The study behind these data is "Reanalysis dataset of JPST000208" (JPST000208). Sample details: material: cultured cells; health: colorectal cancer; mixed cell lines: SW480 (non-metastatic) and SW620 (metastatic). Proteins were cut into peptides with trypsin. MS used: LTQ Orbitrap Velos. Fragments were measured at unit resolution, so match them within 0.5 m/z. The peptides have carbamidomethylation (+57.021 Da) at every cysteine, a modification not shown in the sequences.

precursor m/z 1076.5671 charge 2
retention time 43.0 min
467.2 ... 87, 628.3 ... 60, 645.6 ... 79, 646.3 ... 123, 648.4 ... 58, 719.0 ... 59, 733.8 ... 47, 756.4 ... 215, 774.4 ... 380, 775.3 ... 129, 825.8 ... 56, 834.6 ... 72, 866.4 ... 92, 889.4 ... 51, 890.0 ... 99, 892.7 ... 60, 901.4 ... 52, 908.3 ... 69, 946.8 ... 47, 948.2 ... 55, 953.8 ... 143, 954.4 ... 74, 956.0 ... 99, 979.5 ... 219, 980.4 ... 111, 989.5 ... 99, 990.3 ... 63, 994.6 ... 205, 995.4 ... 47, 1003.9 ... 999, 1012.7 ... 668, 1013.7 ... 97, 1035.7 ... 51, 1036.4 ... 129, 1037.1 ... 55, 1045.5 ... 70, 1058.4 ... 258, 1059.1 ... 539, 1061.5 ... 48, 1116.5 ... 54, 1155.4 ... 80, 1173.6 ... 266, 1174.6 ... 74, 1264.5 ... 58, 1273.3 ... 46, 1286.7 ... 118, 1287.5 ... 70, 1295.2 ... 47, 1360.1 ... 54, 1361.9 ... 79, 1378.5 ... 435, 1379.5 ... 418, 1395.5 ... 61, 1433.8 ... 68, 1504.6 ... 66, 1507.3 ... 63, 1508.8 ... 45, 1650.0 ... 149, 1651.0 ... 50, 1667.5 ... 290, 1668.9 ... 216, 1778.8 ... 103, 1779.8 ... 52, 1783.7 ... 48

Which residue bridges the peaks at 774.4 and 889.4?
Delta = 115.0; match: aspartate (D) (residue mass 115.0).

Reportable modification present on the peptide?
Nope.

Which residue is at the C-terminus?
K, lysine.

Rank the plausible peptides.
- KLKDYAFIHFDERDGAVK, probability 99%

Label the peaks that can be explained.
b4-H2O 467.2; y6-NH3 628.3; y6 645.6; b5 648.4; y7-H2O 756.4; y7 774.4; y7 M+1 775.3; y14 2+ 834.6; b7 866.4; y8 889.4; b14 2+ 890.0; y16 2+ 956.0; b8 979.5; b8 M+1 980.4; b17-H2O 2+ 994.6; b17 2+ or y17-H2O 2+ 1003.9; y17 2+ 1012.7; y9 1036.4; b9 1116.5; y10-H2O 1155.4; y10 1173.6; y10 M+1 1174.6; y11 1286.7; b11 1378.5; b11 M+1 1379.5; y12 1433.8; y13 1504.6; y14 1667.5; b14 1778.8; b14 M+1 1779.8

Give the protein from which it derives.
Heterogeneous nuclear ribonucleoprotein Q (SYNCRIP, O60506), residues 369 to 386.

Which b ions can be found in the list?
b5, b7, b8, b9, b11 and b14.

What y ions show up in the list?
y6, y7, y8, y9, y10, y11, y12, y13, y14, y16 and y17.

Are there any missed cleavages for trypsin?
No cut occurred after K1, K3 and R13, so the count is 3.